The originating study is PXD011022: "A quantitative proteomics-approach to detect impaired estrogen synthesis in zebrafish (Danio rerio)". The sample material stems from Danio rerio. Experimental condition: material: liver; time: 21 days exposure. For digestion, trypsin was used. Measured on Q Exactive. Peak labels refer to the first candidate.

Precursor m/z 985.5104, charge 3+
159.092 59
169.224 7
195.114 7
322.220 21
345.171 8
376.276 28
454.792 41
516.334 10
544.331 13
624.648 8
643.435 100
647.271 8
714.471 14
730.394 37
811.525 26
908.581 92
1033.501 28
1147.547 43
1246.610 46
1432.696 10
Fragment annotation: 159.092 immonium W; 195.114 int. PP; 322.220 y4++; 376.276 y1; 454.792 y7++; 516.334 a3; 544.331 b3; 643.435 y4; 714.471 y5; 730.394 b5; 811.525 y6; 908.581 y7; 1033.501 b8; 1147.547 b10; 1246.610 b11; 1432.696 b12
ID: (+229.16)-TNVGETSDGGVWWEGLEPPAPGIK(+229.16)
Posterior probability: 90%
Mods: a TMT 6/10/11-plex tag on the N-terminus and a TMT 6/10/11-plex tag on K24
Chemical formula: C128[13C]8H206N30[15N]2O41
Calculated monoisotopic mass: 2953.5227 Da
Intensity explained: 95%
Bond coverage: 11 of 23
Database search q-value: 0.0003
Protein match: phosphoenolpyruvate carboxykinase (GTP) (pck2, Q6P3H6)
Location: 368-391
Observed mass: 2953.509 Da
Specificity: one end was not made by the enzyme
Order not fixed by the main ion series: T1-V3, G4-E5, T6-D8, W13-E17, P21-I23